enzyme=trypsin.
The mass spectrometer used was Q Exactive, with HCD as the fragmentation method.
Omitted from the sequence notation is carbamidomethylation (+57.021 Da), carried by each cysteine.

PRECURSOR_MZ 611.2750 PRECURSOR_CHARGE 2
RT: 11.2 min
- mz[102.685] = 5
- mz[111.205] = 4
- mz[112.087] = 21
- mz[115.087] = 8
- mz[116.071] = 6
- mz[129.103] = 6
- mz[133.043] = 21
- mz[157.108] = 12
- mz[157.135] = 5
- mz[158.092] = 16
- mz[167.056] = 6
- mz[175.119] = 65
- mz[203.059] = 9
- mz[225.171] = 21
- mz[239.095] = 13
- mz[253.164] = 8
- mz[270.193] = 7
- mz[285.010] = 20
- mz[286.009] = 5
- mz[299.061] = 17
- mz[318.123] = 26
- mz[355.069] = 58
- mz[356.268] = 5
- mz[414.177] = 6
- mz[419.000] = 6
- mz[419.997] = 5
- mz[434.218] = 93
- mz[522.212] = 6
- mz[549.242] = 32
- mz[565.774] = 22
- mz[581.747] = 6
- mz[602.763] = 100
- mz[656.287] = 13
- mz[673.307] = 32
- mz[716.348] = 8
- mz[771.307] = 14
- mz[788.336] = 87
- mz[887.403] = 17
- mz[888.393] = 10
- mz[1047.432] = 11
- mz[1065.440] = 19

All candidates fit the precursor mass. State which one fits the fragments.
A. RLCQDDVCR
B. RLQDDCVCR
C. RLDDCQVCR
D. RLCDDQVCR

Answer: A

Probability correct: 99%
Fragment assignments:
175.119 → y1 +R
434.218 → y3 +VC
549.242 → y4 +D
1065.440 → y8
270.193 → b2 +RL
673.307 → b5 +CQD
788.336 → b6 +D
887.403 → b7 +V
1047.432 → b8 +C
157.108 → y1-H2O
158.092 → y1-NH3
318.123 → y2-NH3
253.164 → b2-NH3
656.287 → b5-NH3
771.307 → b6-NH3
602.763 → prec-NH3 2+
112.087 → imm(R-NH3)
133.043 → imm(C(cam))